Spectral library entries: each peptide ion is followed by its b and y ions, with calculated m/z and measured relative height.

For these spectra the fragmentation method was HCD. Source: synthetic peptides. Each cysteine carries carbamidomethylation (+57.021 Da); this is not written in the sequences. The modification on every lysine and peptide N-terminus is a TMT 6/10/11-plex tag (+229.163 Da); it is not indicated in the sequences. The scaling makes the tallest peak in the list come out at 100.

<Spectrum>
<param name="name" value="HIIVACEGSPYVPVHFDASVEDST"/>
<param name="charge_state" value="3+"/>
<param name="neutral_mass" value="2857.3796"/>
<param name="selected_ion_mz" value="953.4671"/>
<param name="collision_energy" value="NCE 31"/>
<productMz>207.098 346.736 367.229 382.255 480.313 526.792 555.302 593.397 598.818 647.345 692.466 763.503 923.533 1052.576 1076.048 1109.598 1111.567 1155.083 1196.630 1269.138 1303.580 1326.652 1456.746 1555.814 1662.765</productMz>
<i>21 37 25 28 38 46 56 72 48 16 82 67 17 19 41 15 40 43 100 40 71 18 20 17 22</i>
<ion>"y2" "b4²⁺" "b1" "b5²⁺" "b2" "b7²⁺" "b8²⁺" "b3" "b9²⁺" "b10²⁺" "b4" "b5" "b6" "b7" "b17²⁺" "b8" "b18²⁺" "b19²⁺" "b9" "b21²⁺" "y12" "b22²⁺" "b11" "b12" "y15"</ion>
</Spectrum>

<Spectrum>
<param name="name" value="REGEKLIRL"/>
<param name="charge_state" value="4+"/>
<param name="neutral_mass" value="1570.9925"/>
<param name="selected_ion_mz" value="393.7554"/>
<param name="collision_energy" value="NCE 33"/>
<productMz>132.102 193.639 258.161 286.671 288.203 351.193 353.550 391.245 401.287 428.940 436.318 480.973 500.839 514.371 529.350 586.364 593.871 642.906 701.378</productMz>
<i>9 27 13 4 25 13 49 100 63 85 58 4 25 42 39 7 19 6 4</i>
<ion>"y1" "b1²⁺" "b2²⁺" "b3²⁺" "y2" "b4²⁺" "b5³⁺" "b6³⁺" "y3" "b7³⁺" "y5²⁺" "b8³⁺" "y6²⁺" "y4" "y7²⁺" "b6²⁺" "y8²⁺" "b7²⁺" "b4"</ion>
</Spectrum>

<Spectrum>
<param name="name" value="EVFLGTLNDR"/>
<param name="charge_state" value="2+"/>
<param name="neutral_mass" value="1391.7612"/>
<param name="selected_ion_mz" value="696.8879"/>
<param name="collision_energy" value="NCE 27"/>
<productMz>175.119 290.146 359.213 404.189 458.281 517.273 605.350 618.321 718.434 775.455 788.426 876.503 935.495 989.587 1034.563 1218.657</productMz>
<i>100 3 41 3 33 3 20 3 22 9 12 11 15 6 12 26</i>
<ion>"y1" "y2" "b1" "y3" "b2" "y4" "b3" "y5" "b4" "b5" "y7" "b6" "y8" "b7" "y9" "b9"</ion>
</Spectrum>

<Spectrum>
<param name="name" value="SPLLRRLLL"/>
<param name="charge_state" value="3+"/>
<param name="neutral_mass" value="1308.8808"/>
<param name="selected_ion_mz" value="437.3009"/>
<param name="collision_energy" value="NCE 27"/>
<productMz>132.102 245.186 317.202 335.740 392.282 398.766 414.255 476.816 497.350 514.371 527.339</productMz>
<i>100 34 54 6 14 29 14 20 29 14 63</i>
<ion>"y1" "y2" "b1" "y5²⁺" "y6²⁺" "b5²⁺" "b2" "b6²⁺" "y8²⁺" "y4" "b3"</ion>
</Spectrum>